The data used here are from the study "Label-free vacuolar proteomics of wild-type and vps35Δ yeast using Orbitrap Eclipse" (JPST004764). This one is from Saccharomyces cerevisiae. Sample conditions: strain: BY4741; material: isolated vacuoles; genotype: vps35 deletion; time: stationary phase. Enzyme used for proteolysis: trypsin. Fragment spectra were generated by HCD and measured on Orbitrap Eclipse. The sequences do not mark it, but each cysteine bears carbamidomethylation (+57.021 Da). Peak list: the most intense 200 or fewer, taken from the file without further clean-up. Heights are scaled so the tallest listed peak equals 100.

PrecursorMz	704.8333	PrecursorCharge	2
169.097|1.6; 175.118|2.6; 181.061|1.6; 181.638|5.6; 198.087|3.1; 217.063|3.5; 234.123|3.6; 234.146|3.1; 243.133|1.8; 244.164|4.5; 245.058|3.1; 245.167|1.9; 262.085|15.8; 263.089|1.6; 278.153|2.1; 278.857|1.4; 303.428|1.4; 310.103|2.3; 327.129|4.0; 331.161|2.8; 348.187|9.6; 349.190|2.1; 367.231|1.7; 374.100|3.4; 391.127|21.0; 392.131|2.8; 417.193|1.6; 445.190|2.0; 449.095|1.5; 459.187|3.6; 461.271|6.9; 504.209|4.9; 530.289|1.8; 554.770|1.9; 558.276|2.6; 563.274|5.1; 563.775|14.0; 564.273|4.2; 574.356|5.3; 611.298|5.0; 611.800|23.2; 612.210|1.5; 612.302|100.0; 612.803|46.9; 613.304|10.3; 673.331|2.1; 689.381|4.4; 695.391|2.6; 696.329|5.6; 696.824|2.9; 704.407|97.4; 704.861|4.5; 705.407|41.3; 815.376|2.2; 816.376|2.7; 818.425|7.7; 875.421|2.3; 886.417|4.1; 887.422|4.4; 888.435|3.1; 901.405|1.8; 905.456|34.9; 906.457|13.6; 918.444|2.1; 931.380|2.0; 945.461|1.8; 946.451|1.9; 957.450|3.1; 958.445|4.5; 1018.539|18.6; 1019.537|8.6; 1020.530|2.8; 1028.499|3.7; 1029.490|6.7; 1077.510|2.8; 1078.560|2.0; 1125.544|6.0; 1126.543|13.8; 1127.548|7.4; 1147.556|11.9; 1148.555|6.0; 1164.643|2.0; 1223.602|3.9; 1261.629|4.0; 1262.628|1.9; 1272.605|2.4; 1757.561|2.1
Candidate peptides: {"M[+15.9949]NEISEDIINSK": "99%"}
PTMs: oxidation on M1
Chemical formula: C57H97N15O24S
Explained intensity: 26%
Cleavages seen: 10 of 11
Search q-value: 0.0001
Organism: Saccharomyces cerevisiae
Interpreted peaks: y8 905.456 | b3 391.127 | y9 1018.539 | b2 262.085 | y8 isotope 906.457 | y3 348.187 | y9 isotope 1019.537 | y7 818.425 | y4 461.271 | y5 574.356 | b4 504.209 | y6 689.381 | b3-CH4SO 327.129 | y11 1261.629 | b3-NH3 374.100 | b2-NH3 245.058 | b2-CH4SO 198.087 | y2 234.146 | b3 isotope 392.131 | y3-NH3 331.161 | y3 isotope 349.190 | int. ISED 445.190 | y11 isotope 1262.628 | b2 isotope 263.089